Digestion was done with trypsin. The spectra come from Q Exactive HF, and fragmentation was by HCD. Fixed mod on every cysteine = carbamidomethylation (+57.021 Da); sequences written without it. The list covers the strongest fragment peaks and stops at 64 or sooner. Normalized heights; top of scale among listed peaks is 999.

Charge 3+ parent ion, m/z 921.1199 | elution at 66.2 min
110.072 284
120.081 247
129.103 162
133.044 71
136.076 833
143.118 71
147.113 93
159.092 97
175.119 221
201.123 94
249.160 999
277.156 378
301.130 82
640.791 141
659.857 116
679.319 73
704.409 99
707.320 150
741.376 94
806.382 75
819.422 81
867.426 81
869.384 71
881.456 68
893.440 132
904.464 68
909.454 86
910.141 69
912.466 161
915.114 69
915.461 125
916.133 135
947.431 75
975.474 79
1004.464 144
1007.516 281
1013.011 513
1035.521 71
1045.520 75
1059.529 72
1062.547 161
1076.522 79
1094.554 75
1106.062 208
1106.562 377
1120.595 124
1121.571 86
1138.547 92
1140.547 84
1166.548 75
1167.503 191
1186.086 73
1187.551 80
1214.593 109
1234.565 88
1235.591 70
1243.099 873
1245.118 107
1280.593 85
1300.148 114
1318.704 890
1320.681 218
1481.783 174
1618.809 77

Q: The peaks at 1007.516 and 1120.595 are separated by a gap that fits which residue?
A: The peaks are 113.079 apart, matching leucine or isoleucine (L/I) with residue mass 113.084.

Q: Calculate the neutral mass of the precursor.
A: 2760.338 Da, the result of (m/z minus 1.00728) times 3.

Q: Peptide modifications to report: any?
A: No.

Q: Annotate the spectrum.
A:
ion	m/z
imm(H)	110.072
imm(C(cam))	133.044
imm(Y)	136.076
y1+	175.119
int. IS	201.123
a2+	249.160
b2+	277.156
int. HY	301.130
b12++	640.791
y12++	659.857
y6+	704.409
y13++	741.376
precursor-H2O+++	915.114
y9+	1007.516
y18++	1013.011
y19++	1062.547
y20++	1106.062
y20++ 13C	1106.562
y10+	1120.595
y21++	1186.086
y22++	1214.593
y23-NH3++	1234.565
b23-H2O++	1235.591
y23++	1243.099
b12+	1280.593
y12+	1318.704
y13+	1481.783
y14+	1618.809

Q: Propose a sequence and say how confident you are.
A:
#1 YLGGCSVGSYVHYPTISTDMLSVVR (confidence 99%)

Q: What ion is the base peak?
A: m/z: 249.160 | Ion: a2+ | Description: the first 2 residues (YL), charge 1+, minus CO